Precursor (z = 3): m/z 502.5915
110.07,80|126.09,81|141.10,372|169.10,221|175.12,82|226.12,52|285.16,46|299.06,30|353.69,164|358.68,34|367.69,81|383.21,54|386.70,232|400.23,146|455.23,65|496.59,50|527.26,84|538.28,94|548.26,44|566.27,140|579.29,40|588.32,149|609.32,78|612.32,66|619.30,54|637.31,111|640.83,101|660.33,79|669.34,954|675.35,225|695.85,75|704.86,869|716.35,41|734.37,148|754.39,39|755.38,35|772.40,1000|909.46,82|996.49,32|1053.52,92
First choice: PAGGK(ac)GSHPSSTPQR (confidence 0.99)
Modified residues: acetylation on K5
Formula: C62H100N22O22
Monoisotopic mass: 1504.7383 Da
Bond coverage: 12 of 14
Species: Homo sapiens
Peak identities:
110.07,80 <imm. H>|126.09,81 <imm. K(ac)-17>|141.10,372 <a2>|169.10,221 <b2>|175.12,82 <y1>|226.12,52 <b3>|285.16,46 <int(GGK(ac))>|299.06,30 <unassigned>|353.69,164 <unassigned>|358.68,34 <b8-18^2+>|367.69,81 <b8^2+>|383.21,54 <y3-17>|386.70,232 <y7^2+>|400.23,146 <y3>|455.23,65 <y8^2+>|496.59,50 <prec-18^3+>|527.26,84 <y10^2+>|538.28,94 <unassigned>|548.26,44 <unassigned>|566.27,140 <unassigned>|579.29,40 <b7-18>|588.32,149 <y5>|609.32,78 <unassigned>|612.32,66 <y11^2+>|619.30,54 <unassigned>|637.31,111 <unassigned>|640.83,101 <y12^2+>|660.33,79 <y13-18^2+>|669.34,954 <y13^2+>|675.35,225 <y6>|695.85,75 <y14-18^2+>|704.86,869 <y14^2+>|716.35,41 <b8-18>|734.37,148 <b8>|754.39,39 <y7-18>|755.38,35 <unassigned>|772.40,1000 <y7>|909.46,82 <y8>|996.49,32 <y9>|1053.52,92 <y10>

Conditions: Derived from Homo sapiens. The method of fragmentation was HCD.